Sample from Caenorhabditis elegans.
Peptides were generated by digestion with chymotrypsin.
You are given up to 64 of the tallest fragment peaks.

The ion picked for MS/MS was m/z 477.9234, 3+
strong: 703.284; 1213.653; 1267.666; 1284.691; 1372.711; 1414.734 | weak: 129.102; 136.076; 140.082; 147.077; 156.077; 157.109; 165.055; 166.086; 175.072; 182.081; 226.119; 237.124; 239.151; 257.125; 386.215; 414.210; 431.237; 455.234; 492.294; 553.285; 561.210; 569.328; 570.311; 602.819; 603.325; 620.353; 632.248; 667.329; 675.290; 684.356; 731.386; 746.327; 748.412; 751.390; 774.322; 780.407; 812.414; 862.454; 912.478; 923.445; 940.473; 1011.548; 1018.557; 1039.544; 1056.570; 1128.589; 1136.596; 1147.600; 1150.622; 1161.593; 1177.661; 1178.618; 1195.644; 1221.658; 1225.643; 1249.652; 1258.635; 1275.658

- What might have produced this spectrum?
  RQERNQQVRAF
How sure: 99%

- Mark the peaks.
  166.086	y1
237.124	y2
386.215	a3
414.210	b3
492.294	y4
553.285	b4-17
570.311	b4
603.325	y5-17
620.353	y5
667.329	b5-17
684.356	b5
731.386	y6-17
748.412	y6
812.414	b6
862.454	y7
912.478	a7
923.445	b7-17
940.473	b7
1011.548	a8
1018.557	y8
1039.544	b8
1147.600	y9
1178.618	b9-17
1195.644	b9
1249.652	b10-17
1258.635	y10-17
1275.658	y10

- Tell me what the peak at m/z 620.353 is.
  The ion y5 accounts for m/z 620.353: the last 5 residues (QVRAF), charge 1+.